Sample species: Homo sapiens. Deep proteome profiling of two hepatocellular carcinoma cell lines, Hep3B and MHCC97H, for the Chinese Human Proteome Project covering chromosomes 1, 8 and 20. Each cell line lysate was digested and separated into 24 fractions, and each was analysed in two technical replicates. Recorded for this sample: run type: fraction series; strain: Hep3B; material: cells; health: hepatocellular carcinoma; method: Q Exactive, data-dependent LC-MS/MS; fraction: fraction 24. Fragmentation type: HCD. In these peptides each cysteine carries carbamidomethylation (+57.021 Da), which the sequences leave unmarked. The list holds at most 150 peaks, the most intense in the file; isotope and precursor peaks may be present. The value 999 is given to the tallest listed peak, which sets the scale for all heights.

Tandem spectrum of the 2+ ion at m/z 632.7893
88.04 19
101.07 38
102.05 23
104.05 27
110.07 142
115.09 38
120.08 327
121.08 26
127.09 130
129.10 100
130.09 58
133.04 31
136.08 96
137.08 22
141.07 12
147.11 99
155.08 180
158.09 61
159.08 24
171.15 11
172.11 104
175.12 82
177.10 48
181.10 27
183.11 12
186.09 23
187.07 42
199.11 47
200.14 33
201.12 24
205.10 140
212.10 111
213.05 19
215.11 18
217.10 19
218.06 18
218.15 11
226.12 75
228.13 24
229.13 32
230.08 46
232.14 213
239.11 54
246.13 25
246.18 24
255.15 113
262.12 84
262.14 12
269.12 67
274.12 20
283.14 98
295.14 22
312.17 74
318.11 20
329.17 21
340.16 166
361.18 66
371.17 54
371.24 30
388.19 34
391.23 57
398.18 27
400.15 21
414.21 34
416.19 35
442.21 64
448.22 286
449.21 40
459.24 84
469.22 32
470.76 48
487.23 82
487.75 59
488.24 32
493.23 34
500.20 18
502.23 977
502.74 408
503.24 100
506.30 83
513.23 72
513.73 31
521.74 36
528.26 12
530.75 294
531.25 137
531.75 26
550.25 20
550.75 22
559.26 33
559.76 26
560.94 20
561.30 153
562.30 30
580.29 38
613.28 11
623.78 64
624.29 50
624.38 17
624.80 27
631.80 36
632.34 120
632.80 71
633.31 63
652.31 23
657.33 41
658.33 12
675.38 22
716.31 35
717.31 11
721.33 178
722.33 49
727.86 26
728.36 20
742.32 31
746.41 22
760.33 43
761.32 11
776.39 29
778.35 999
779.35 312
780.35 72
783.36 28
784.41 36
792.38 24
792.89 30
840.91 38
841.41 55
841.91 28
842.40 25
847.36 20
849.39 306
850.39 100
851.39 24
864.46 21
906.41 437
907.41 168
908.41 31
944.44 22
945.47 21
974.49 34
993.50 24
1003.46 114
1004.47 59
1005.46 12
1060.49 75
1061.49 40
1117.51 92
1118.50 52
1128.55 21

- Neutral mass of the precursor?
  1263.564 Da, which is the difference m/z − 1.00728 multiplied by 2.

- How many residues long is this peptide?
  13 residues.

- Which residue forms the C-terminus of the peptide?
  R, that is, arginine.

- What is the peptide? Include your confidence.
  {"FGGPGAGCISEGR": 0.99}

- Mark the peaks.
  imm E at 102.05, imm F at 120.08, imm F isotope at 121.08, internal GP-CO at 127.09, imm C(cam) at 133.04, internal GP at 155.08, y1-NH3+ at 158.09, internal EG-CO at 159.08, y1+ at 175.12, a2+ at 177.10, internal IS-H2O at 183.11, internal GAG at 186.09, internal EG at 187.07, internal IS at 201.12, b2+ at 205.10, internal GGP at 212.10, y2-NH3+ at 215.11, internal GC at 218.06, internal PGA at 226.12, y2+ at 232.14, internal CI-CO at 246.13, b3+ at 262.12, internal GGPG at 269.12, internal CI at 274.12, internal GPGA at 283.14, y3+ at 361.18, a5+ at 388.19, b5-H2O+ at 398.18, b5+ at 416.19, y4+ at 448.22, y4+ isotope at 449.21, a6+ at 459.24, b6-H2O+ at 469.22, b6+ at 487.23, y10-H2O++ at 493.23, y10++ at 502.23, y10++ isotope at 502.74, y10++ 2nd isotope at 503.24, y11-H2O++ at 521.74, y11++ at 530.75, y11++ isotope at 531.25, y11++ 2nd isotope at 531.75, y12-H2O++ at 550.25, y12-H2O++ isotope at 550.75, y12++ at 559.26, y12++ isotope at 559.76, y5+ at 561.30, y5+ isotope at 562.30, parent-H2O++ at 623.78, y6+ at 721.33, y6+ isotope at 722.33, y7-NH3+ at 761.32, y7+ at 778.35, y7+ isotope at 779.35, y7+ 2nd isotope at 780.35, y8+ at 849.39, y8+ isotope at 850.39, y8+ 2nd isotope at 851.39, y9+ at 906.41, y9+ isotope at 907.41, y9+ 2nd isotope at 908.41, y10+ at 1003.46, y10+ isotope at 1004.47, y11+ at 1060.49, y11+ isotope at 1061.49, y12+ at 1117.51, y12+ isotope at 1118.50

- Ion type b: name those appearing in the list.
  b2, b3, b5 and b6.